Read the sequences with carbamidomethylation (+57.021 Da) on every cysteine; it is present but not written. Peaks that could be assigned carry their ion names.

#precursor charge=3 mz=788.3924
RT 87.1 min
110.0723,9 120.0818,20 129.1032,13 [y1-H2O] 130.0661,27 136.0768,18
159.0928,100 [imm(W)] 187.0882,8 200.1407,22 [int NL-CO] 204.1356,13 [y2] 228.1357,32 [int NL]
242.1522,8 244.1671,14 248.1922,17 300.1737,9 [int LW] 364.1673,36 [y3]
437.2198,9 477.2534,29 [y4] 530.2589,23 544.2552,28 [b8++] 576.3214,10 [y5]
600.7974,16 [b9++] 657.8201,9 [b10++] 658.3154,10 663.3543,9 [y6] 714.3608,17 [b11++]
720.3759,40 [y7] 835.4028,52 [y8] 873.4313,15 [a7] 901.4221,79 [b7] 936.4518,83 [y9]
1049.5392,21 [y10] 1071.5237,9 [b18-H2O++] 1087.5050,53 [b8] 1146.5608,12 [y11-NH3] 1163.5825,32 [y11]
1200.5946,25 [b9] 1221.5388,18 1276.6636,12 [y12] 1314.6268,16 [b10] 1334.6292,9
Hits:
#1 CDLRENLWLNLTDGSVLCGK	99%
Formula: C100H163N29O33S2 | Calculated monoisotopic mass: 2362.1410 Da | Error: +6.1 ppm | Source protein: Ubiquitin carboxyl-terminal hydrolase 13 (USP13, Q92995) | Residues the ladder does not order: C1-L7, G19-K20

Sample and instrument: The biological material was derived from Homo sapiens. The digestion used trypsin. Fragmented using HCD.